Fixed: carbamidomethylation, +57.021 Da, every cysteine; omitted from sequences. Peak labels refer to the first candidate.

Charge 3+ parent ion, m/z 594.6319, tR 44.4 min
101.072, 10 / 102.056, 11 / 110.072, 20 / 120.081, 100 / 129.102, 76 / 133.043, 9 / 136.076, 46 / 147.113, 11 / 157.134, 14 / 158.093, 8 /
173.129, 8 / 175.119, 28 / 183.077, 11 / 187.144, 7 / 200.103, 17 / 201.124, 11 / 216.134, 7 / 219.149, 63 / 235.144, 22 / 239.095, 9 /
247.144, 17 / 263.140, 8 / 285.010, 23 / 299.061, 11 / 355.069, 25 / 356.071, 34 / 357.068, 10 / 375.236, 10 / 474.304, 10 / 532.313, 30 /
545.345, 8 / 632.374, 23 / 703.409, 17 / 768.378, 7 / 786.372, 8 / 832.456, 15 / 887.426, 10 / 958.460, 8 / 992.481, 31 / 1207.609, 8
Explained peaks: 101.072 = Imm-Q, 102.056 = Imm-E, 120.081 = Imm-F, 133.043 = Imm-C(cam), 158.093 = y_1-NH3, 173.129 = internal VT-CO, 175.119 = y_1, 200.103 = internal AQ, 201.124 = internal VT, 216.134 = internal SK, 219.149 = a_2, 247.144 = b_2, 375.236 = y_3, 474.304 = y_4, 545.345 = y_5, 632.374 = y_6, 703.409 = y_7, 768.378 = y_14++, 832.456 = y_8, 992.481 = y_9, 1207.609 = y_11
Leading candidate: FVAQESKCEASAVTVR (99%)
PTMs: only the fixed ones
Formula: C75H124N22O26S
Mass error: -2.2 ppm
Matched intensity: 52%
Cleavages seen: 10 of 15
Protein match: Pleckstrin homology domain-containing family M member 2 (PLEKHM2, Q8IWE5)
Species: Homo sapiens

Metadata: The sample is from Homo sapiens. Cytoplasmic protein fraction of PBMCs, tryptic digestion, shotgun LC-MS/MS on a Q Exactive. The sample: material: peripheral blood mononuclear cells; treatment: inflammatory stimulation; extract: cytoplasmic protein fraction; method: Q Exactive, shotgun LC-MS/MS. The enzyme used for digestion was trypsin. Note that fragmentation was by HCD.